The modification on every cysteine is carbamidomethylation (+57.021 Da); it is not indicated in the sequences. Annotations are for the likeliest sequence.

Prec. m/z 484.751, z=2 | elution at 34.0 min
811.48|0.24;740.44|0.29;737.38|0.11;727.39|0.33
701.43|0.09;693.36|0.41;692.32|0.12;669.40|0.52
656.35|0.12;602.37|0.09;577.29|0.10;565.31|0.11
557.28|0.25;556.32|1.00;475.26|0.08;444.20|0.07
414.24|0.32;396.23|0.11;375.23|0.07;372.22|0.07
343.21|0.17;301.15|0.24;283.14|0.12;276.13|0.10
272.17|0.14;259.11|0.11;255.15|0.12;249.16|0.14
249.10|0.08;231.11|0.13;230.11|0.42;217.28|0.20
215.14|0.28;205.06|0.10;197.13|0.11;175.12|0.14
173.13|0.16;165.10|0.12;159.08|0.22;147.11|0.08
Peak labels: {"175.12": "y1 +R", "565.31": "y5", "693.36": "y6 +Q", "276.13": "b2 +FQ", "259.11": "b2-NH3"}
Leading candidate: FQQTAAFR [90%]
Mods: none
Matched intensity: 11%
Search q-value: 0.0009
Protein's organism: Bos taurus
Likely co-fragmented peptide: EIAVLCHK, charge 2, m/z 485.26; its peaks: y1 147.11, y3 444.20, y4 557.28, y5 656.35, y6 727.39

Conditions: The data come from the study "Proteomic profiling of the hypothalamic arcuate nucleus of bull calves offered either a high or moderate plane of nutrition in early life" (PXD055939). Source organism: Bos taurus. Tissue homogenised with beads, protein extracted and digested with the PreOmics iST kit; peptides in 3% acetonitrile/0.1% formic acid analysed by label-free nanoLC-MS/MS on an M-Class UPLC coupled to a Q Exactive HF-X; MaxQuant/Andromeda search. Conditions of this sample: material: hypothalamic arcuate nucleus. Digestion enzyme: trypsin. The peptide ions were fragmented by HCD.